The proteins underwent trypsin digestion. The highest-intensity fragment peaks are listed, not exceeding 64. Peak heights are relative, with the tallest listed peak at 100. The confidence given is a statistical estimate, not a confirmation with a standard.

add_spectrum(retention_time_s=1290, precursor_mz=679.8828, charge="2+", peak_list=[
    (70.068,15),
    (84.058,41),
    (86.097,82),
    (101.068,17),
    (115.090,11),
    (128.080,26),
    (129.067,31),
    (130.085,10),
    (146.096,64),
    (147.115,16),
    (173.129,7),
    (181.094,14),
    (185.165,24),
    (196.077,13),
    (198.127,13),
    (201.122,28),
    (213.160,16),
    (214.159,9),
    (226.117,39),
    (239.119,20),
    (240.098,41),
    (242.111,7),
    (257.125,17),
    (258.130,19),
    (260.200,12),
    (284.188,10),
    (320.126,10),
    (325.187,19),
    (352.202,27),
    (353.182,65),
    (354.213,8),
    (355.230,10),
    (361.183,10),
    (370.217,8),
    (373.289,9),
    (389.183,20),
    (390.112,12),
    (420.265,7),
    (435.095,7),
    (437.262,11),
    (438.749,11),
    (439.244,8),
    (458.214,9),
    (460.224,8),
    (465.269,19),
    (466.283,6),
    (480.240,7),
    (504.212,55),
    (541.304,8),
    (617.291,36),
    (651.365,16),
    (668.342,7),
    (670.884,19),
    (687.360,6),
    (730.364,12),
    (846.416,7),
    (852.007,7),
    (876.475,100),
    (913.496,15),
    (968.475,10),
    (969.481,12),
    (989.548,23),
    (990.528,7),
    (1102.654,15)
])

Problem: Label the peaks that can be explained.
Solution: 70.068: imm(P); 86.097: imm(L/I); 101.068: a1; 130.085: y1-17; 147.115: y1; 198.127: int PQ-28; 226.117: int PQ; 239.119: b2-18; 240.098: b2-17; 257.125: b2; 260.200: y2; 352.202: b3-18; 353.182: b3-17; 370.217: b3; 373.289: y3; 389.183: int PQY; 438.749: y7^2+; 439.244: y7^2+ 13C; 465.269: b4-18; 466.283: b4-17; 504.212: int PQYD; 617.291: int PQYDI; 651.365: y5; 670.884: prec-18^2+; 876.475: y7; 968.475: b8-18; 969.481: b8-17; 989.548: y8; 1102.654: y9

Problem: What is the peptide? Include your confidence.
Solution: QQLLPQYDILK
How sure: 0.99